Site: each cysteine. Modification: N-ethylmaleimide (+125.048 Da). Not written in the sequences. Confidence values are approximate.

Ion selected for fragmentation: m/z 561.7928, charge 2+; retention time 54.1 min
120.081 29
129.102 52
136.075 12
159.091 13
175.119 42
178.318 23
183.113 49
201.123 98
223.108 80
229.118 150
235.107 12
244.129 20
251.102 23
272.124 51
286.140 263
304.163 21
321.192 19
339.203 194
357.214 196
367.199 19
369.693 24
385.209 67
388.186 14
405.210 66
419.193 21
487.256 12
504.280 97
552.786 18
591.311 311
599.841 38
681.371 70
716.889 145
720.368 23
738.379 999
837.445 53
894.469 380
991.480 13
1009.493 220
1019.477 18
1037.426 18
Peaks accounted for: 120.081 -> immonium F, 175.119 -> y1+, 201.123 -> a2+, 229.118 -> b2+, 235.107 -> int. FS, 272.124 -> int. DGV, 286.140 -> b3+, 304.163 -> y2+, 357.214 -> a4+, 367.199 -> b4-H2O+, 369.693 -> y6++, 385.209 -> b4+, 388.186 -> y3-NH3+, 405.210 -> y3+, 419.193 -> int. DGVF, 487.256 -> y4-NH3+, 504.280 -> y4+, 552.786 -> precursor-H2O++, 591.311 -> y5+, 720.368 -> y6-H2O+, 738.379 -> y6+, 837.445 -> y7+, 894.469 -> y8+, 991.480 -> y9-H2O+, 1009.493 -> y9+
What it could be:
  LDGVFSVTER, secure, 99%
Molecular formula: C49H79N13O17; Theoretical neutral mass: 1121.5717 Da; Cleavages seen: 9 of 9

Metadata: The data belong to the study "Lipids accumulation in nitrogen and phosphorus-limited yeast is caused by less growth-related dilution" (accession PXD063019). The study's record names Yarrowia lipolytica and Rhodotorula toruloides. The sample: strain: IFO0880; material: cells; method: label-free data-dependent acquisition, Orbitrap Fusion Lumos. enzyme=trypsin. The peptide ions were fragmented by HCD.